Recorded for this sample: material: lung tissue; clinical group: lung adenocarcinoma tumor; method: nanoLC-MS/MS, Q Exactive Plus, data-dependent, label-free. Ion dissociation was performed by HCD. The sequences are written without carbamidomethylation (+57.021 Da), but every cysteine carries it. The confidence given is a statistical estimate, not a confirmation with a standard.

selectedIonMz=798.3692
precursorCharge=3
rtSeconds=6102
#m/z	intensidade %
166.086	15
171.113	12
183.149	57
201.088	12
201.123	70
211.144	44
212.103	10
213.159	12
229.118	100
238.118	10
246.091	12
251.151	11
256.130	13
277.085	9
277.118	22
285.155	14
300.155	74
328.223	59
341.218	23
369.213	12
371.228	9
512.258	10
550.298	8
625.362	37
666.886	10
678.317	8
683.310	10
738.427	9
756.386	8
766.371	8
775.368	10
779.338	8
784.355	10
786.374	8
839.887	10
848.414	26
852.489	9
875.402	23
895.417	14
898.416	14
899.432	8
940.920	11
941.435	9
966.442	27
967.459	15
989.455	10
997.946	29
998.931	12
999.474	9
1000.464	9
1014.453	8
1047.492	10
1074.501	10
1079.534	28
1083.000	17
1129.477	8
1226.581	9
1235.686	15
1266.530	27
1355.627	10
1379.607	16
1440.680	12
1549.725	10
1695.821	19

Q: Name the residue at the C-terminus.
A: F, that is, phenylalanine.

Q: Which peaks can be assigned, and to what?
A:
mz,ion
166.086,y1 +F
683.310,y5
784.355,y6 +T
1014.453,y8 +TE
1129.477,y9 +D
1266.530,y10 +H
1379.607,y11 +I
1549.725,y13 +GI
775.368,y13(2+)
839.887,y14(2+) +E
875.402,y15(2+) +A
940.920,y16(2+) +M
997.946,y17(2+) +N
1047.492,y18(2+) +V
1083.000,y19(2+) +A
229.118,b2 +VE
300.155,b3 +A
277.118,y2-H2O
201.123,a2
171.113,internal-AV
201.088,internal-EA
246.091,internal-NM
251.151,internal-IH
285.155,internal-AVN

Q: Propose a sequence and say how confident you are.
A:
  VEAVNMAEGIIHDTETKMEEF - 99%

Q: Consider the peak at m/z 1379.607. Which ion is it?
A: m/z 1379.607 is identified as y11, representing the last 11 residues (IHDTETKMEEF), charge 1+.

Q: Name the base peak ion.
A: The peak at m/z 229.118 is assigned to b2, which represents the first 2 residues (VE), charge 1+.

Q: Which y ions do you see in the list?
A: y1, y5, y6, y8, y9, y10, y11, y13, y14, y15, y16, y17, y18 and y19.